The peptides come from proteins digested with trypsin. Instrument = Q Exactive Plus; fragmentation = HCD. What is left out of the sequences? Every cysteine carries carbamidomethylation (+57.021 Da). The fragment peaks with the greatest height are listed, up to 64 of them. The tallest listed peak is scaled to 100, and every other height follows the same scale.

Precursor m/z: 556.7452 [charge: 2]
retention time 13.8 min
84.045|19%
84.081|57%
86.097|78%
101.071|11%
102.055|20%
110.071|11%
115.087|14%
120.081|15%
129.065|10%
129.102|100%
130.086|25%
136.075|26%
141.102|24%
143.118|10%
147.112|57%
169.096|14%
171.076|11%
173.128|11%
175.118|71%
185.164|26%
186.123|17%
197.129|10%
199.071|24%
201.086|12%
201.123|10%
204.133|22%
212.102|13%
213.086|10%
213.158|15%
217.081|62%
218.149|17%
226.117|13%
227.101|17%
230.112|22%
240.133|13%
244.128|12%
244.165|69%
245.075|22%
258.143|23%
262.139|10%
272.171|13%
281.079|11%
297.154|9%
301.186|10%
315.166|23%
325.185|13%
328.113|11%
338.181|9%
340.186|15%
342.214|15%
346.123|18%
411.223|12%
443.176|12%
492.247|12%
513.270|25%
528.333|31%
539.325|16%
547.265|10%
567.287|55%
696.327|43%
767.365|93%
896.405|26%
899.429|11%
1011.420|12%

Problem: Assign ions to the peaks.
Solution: 84.05 immonium E-H2O, 101.07 immonium Q, 102.06 immonium E, 136.08 immonium Y, 175.12 y(1), 199.07 b(2)-H2O, 217.08 b(2), 328.11 b(3)-H2O, 338.18 y(2), 346.12 b(3), 567.29 y(4), 696.33 y(5), 767.37 y(6), 896.41 y(7)

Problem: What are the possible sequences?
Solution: TN(deam)EAETQYR (0.99)

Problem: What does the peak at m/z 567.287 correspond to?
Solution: Identity of m/z 567.287: y(4) - the last 4 residues (TQYR), charge 1+.

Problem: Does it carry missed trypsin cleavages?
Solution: No missed cleavages.

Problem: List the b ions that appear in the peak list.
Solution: b2 and b3.